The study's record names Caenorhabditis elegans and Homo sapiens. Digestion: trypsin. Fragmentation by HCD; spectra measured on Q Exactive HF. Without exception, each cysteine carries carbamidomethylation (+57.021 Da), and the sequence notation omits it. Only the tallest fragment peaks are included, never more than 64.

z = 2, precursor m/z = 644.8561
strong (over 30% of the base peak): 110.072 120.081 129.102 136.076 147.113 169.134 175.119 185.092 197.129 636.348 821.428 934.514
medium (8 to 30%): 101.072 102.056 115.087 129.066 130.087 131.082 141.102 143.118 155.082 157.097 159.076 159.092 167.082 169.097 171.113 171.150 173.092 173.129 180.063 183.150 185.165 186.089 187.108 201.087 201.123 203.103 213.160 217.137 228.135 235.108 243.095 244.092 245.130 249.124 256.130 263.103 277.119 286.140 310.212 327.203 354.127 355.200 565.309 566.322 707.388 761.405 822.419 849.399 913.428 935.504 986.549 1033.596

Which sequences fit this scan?
SAPVINAAGVFSR
Conf.: 99%

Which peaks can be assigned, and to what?
934.514 y9+
821.428 y8+
120.081 F immonium
175.119 y1+
636.348 y6+
256.130 b3+
565.309 y5+
707.388 y7+
131.082 a2+
310.212 internal PVI
159.076 b2+
355.200 b4+
327.203 a4+
228.135 a3+

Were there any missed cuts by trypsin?
No.

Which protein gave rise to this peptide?
Probable voltage-dependent anion-selective channel (vdac-1, Q21752, Caenorhabditis elegans), residues 134 to 146.

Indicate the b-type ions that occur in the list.
b2, b3 and b4.